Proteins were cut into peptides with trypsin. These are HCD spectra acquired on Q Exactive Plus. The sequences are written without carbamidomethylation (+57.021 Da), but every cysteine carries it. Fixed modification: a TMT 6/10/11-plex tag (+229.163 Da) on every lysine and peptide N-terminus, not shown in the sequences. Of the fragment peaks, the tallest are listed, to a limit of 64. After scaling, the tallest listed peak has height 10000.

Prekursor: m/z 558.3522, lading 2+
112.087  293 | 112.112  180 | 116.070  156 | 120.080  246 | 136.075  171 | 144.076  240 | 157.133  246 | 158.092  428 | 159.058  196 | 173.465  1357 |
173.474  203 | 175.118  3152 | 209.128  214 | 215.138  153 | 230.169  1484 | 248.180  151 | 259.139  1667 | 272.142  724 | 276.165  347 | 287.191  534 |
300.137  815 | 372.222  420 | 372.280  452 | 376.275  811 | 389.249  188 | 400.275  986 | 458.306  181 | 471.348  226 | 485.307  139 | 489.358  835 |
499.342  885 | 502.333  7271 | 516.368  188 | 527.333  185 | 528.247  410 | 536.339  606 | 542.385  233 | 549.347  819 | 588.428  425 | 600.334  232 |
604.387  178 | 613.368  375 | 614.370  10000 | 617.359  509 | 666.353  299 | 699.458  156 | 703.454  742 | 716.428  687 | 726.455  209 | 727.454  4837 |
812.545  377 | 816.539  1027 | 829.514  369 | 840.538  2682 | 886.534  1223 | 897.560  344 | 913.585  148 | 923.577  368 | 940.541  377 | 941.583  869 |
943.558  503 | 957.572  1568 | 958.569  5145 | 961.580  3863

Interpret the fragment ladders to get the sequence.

The neutral mass calculated from the precursor m/z 558.3522 and charge 2+ is 1114.690 Da.

y series, C-terminal residue first, counted from water plus a proton (19.018):
y1 175.118: +156.100 = R
y2 276.165: +101.047 = T
y3 389.249: +113.084 = L/I
y4 502.333: +113.084 = L/I
y5 617.359: +115.026 = D
y6 716.428: +99.069 = V
y7 829.514: +113.086 = L/I
Going from the last y ion to the whole peptide (MH+): 286.18 = G with the terminal +229.16

The b ions, taken from the N-terminus, build up from a proton (1.007):
b1 287.191: +286.184 = G with the terminal +229.16
b2 400.275: +113.084 = L/I
b3 499.342: +99.067 = V
b4 614.370: +115.028 = D
b5 727.454: +113.084 = L/I
b6 840.538: +113.084 = L/I
b7 941.583: +101.045 = T
Last b ion to whole peptide (MH+, less water): 156.10 = R

The peptide that matches is GLVDLLTR, with a calculated mass of 1114.691 Da. Telling L from I takes more than these masses.

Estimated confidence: firm, 99%
Ions assigned:
- 614.370: b4
- 502.333: y4
- 727.454: b5
- 175.118: y1
- 840.538: b6
- 259.139: y2-NH3
- 230.169: cleaved tag
- 400.275: b2
- 499.342: b3
- 941.583: b7
- 549.347: parent-H2O++
- 716.428: y6
- 287.191: b1
- 617.359: y5
- 372.280: a2
- 158.092: y1-NH3
- 372.222: y3-NH3
- 812.545: a6
- 829.514: y7
- 923.577: b7-H2O
- 276.165: y2
- 112.087: imm R-NH3
- 600.334: y5-NH3
- 471.348: a3
- 389.249: y3
- 699.458: a5
- 215.138: int LT
- 913.585: a7
- 485.307: y4-NH3